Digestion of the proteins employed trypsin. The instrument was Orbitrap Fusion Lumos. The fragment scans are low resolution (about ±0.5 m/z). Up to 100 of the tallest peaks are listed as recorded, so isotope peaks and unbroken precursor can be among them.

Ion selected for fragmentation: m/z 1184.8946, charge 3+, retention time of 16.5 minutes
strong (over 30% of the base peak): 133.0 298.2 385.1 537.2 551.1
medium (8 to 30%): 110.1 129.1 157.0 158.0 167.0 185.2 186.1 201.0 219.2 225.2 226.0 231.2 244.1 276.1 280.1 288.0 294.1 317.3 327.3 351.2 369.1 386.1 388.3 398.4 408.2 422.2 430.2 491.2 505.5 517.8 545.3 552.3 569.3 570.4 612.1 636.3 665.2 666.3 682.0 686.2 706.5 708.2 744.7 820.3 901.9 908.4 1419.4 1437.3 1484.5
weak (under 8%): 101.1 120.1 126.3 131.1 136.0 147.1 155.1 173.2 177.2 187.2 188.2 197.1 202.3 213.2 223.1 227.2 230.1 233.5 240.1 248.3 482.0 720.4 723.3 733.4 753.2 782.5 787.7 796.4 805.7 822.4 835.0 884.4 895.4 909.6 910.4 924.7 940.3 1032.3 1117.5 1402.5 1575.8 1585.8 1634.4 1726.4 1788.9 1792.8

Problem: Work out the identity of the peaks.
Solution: {"147.1": "y1 +K", "294.1": "y2 +F", "422.2": "y3 +K", "537.2": "y4 +D", "636.3": "y5 +V", "820.3": "y7 +AL", "225.2": "b2 +[Gln->pyro-Glu]-QI", "385.1": "b3 +C[Carbamidomethyl]", "569.3": "b5 +PS", "753.2": "b7 +LA", "1402.5": "b25^2", "129.1": "y1-H2O", "276.1": "y2-H2O", "1575.8": "y28-H2O^2", "551.1": "b5-H2O", "665.2": "b6-NH3", "940.3": "b9-NH3", "197.1": "a2", "110.1": "immonium H", "120.1": "immonium F", "386.1": "b3 M+1"}

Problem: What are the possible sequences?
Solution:
1. [Gln->pyro-Glu]-QIC[Carbamidomethyl]PSLAGFQFTQWDSETHNESVSALVDKFK | near certain